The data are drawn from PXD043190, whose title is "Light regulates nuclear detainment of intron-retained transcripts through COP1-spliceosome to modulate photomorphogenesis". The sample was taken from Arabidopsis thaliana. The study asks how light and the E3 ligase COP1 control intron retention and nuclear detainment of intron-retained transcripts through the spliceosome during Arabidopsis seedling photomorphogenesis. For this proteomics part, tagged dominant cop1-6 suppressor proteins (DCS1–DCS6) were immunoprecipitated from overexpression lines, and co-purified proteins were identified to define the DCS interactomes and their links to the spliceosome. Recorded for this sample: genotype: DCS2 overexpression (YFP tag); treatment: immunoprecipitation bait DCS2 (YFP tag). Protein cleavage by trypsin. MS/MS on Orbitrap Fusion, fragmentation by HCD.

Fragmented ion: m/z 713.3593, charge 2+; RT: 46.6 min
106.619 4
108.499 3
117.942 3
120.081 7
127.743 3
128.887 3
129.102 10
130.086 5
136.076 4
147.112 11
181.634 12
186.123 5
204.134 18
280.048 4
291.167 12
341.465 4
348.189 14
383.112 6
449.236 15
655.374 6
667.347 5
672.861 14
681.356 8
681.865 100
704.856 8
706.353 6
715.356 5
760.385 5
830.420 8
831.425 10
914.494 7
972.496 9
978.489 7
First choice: GRDM(+15.99)IGIAFTGSGK
Match confidence: 99%
Other candidates: none
Elemental formula: C60H100N18O20S; Calculated mass: 1424.7082 Da; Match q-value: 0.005; Cleavage: one end was not made by the enzyme; Stretches of unproven order: G1-I7
Assignments:
y1: 147.112
y2: 204.134
y3: 291.167
y4: 348.189
y5: 449.236
y7: 667.347
b8: 830.420
y1-H2O: 129.102
y1-NH3: 130.086
y2-H2O: 186.123
parent-NH3^2: 704.856
imm(F): 120.081